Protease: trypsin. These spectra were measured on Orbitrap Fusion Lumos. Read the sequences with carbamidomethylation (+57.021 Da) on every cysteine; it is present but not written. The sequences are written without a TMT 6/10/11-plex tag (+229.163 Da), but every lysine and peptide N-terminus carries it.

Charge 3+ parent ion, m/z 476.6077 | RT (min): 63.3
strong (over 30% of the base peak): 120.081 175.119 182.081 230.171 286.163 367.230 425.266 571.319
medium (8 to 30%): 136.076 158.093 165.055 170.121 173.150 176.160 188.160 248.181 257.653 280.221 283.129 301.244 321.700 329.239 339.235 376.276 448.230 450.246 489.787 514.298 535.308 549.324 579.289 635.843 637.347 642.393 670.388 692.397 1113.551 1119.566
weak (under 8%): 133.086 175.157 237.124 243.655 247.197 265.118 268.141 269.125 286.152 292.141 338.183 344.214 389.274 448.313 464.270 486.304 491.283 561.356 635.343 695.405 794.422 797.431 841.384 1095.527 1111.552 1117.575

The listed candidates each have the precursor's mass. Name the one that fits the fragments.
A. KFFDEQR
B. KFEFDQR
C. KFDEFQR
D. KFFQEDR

C = KFDEFQR. Matched b and y fragment ions: 2 for A, 2 for B, 6 for C and 2 for D.

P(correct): 99%
Assigned peaks: 230.171: intact tag; 120.081: imm(F); 175.119: y1; 425.266: b3^2+; 489.787: b4^2+; 579.289: y4; 450.246: y3; 158.093: y1-NH3; 841.384: y6; 286.152: y2-NH3